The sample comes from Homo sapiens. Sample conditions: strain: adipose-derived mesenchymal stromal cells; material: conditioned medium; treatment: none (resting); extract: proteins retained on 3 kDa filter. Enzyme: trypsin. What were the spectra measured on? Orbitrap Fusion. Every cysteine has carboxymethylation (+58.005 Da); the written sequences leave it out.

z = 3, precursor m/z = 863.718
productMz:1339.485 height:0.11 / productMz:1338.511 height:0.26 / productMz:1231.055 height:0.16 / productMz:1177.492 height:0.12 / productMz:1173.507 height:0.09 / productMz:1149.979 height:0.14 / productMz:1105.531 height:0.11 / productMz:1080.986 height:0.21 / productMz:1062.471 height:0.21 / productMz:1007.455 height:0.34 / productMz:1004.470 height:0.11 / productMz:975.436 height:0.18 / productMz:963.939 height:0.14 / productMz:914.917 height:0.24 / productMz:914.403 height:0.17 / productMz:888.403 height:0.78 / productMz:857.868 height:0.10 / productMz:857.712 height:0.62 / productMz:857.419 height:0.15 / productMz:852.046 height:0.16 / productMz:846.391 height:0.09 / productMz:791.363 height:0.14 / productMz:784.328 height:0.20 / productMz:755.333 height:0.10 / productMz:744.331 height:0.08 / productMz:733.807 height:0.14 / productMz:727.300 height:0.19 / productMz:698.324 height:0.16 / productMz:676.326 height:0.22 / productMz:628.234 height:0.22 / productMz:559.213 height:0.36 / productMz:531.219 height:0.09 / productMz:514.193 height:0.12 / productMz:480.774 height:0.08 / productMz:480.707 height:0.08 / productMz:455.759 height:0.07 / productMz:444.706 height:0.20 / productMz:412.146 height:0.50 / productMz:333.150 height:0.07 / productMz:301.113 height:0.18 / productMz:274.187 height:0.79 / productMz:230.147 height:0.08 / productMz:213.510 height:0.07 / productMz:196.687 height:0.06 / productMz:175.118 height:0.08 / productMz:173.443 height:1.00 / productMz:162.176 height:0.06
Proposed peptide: QDGQFSVLFTKCDSSPDSAEDVR
Probability correct: 99%
Modifications: only the fixed ones | Chemical formula: C108H165N29O43S | Calculated mass: 2588.1337 Da | Explained intensity: 68% | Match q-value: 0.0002 | Source protein: Alpha-2-HS-glycoprotein (AHSG, P12763) | Protein positions: 121-143 | Protein's organism: Bos taurus | Neutral mass: 2588.132 Da
Peak assignments: 175.12 -> y1 | 274.19 -> y2 | 676.33 -> y6 | 888.40 -> y8 | 444.71 -> y8^2 | 975.44 -> y9 | 1062.47 -> y10 | 1177.49 -> y11 | 1338.51 -> y12 | 733.81 -> y13^2 | 784.33 -> y14^2 | 857.87 -> y15^2 | 914.40 -> y16^2 | 963.94 -> y17^2 | 1007.46 -> y18^2 | 1080.99 -> y19^2 | 1231.06 -> y22^2 | 301.11 -> b3 | 412.15 -> b4-NH3 | 559.21 -> b5-NH3 | 744.33 -> b7-H2O | 857.42 -> b8-H2O | 1004.47 -> b9-H2O | 1105.53 -> b10-H2O | 755.33 -> b13-H2O^2 | 1149.98 -> b21-NH3^2 | 857.71 -> parent-H2O^3 | 230.15 -> int. TK